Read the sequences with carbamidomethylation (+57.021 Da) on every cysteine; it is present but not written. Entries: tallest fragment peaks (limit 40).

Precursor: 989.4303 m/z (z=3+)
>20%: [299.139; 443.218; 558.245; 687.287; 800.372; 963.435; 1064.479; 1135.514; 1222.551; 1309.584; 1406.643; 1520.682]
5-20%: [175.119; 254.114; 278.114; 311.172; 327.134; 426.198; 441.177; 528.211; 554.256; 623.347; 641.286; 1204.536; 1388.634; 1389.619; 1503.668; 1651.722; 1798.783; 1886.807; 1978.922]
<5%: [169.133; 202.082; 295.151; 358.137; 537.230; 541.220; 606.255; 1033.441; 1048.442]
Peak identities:
175.119 y1+ +R
443.218 y3+ +MH
558.245 y4+ +D
687.287 y5+ +E
800.372 y6+ +L
963.435 y7+ +Y
1064.479 y8+ +T
1135.514 y9+ +A
1222.551 y10+ +S
1309.584 y11+ +S
1406.643 y12+ +P
1520.682 y13+ +N
1651.722 y14+ +M
1798.783 y15+ +F
327.134 b2+ +YY
441.177 b3+ +N
528.211 b4+ +S
295.151 y2-NH3+
541.220 y4-NH3+
1204.536 y10-H2O+
1388.634 y12-H2O+
1389.619 y12-NH3+
299.139 a2+
202.082 internal NS
278.114 internal YN
311.172 internal PVN
358.137 internal NNE
554.256 internal PVNNE
641.286 internal PVNNES
Putative peptide: YYNSPVNNESFMNPSSATYLEDMHR
P(correct): 99%
Monoisotopic mass: 2965.2647 Da; Mass error: +1.5 ppm; Cleavages seen: 17 of 24; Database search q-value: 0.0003; Neutral mass: 2965.269 Da

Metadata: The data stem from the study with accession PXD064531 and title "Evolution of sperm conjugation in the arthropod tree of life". Sample details: organism: Cuerna striata; material: spermatostyles (pooled from several males); extract: SDS-PAGE gel slice, in-gel tryptic digest; fraction: gel slice 2. Cleavage enzyme: trypsin. Instrument = Orbitrap Fusion Lumos.